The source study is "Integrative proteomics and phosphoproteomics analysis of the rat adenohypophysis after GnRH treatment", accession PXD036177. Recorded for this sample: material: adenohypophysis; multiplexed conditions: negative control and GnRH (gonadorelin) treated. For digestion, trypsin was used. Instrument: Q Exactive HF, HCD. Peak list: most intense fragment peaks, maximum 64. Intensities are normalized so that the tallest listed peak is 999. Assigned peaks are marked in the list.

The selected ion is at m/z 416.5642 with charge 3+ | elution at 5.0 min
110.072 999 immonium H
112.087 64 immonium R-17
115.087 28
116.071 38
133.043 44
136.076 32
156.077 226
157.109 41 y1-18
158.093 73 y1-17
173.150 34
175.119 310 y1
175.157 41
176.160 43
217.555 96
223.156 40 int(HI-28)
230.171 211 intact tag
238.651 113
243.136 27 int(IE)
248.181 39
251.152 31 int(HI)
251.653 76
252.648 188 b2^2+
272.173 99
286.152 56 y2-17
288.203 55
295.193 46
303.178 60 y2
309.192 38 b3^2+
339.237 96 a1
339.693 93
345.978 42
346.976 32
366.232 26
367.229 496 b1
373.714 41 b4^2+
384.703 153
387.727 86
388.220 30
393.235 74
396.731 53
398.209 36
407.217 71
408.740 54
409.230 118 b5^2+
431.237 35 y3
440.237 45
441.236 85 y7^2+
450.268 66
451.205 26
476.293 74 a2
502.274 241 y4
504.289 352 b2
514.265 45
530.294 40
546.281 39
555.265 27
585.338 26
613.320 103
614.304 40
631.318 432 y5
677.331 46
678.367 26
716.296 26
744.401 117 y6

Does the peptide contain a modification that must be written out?
Yes. Modification(s): a TMT 6/10/11-plex tag on the N-terminus.

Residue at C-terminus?
Arginine, R.

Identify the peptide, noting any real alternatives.
(+229.16)-HHIEAQQR
Estimated probability: 0.99